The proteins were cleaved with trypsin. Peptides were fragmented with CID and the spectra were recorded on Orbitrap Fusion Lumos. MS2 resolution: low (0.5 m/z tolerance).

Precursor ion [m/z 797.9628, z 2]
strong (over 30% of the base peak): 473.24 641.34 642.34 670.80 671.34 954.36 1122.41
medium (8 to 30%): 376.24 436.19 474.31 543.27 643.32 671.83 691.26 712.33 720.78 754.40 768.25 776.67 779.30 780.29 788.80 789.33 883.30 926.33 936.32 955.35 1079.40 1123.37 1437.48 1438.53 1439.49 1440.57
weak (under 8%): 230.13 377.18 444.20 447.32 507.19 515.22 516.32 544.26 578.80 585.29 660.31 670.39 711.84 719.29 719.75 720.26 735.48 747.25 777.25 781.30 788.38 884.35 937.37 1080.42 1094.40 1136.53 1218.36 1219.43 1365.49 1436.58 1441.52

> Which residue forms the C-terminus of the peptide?
Lysine, i.e. K.

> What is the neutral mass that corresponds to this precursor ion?
Mass (neutral) 1593.911 Da, computed as (m/z − 1.00728) × 2.

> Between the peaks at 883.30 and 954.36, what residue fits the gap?
The gap amounts to 71.06; the matching residue is alanine (A) at residue mass 71.04.

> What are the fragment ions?
376.24: y1, 473.24: y2, 474.31: y2 iso1, 544.26: y3, 578.80: y7 2+, 641.34: y4, 670.80: y9 2+, 712.33: y5, 719.29: y10-H2O 2+, 779.30: b5-NH3, 788.80: precursor-H2O 2+, 883.30: b6, 884.35: b6 iso1, 936.32: b7-H2O, 954.36: b7, 955.35: b7 iso1, 1094.40: a9, 1122.41: b9, 1123.37: b9 iso1

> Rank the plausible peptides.
(ac)-PDPSK(tmt)SAPAPK(tmt) (almost certain, 99%)

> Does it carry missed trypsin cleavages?
1 in total, after K5.

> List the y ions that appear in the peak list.
y1, y2, y3, y4, y5, y7 and y9.

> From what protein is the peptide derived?
Histone H2B type 3-B (H2BC26, Q8N257, Homo sapiens), residues 2 to 12; it is shared, with other genes numbering 1.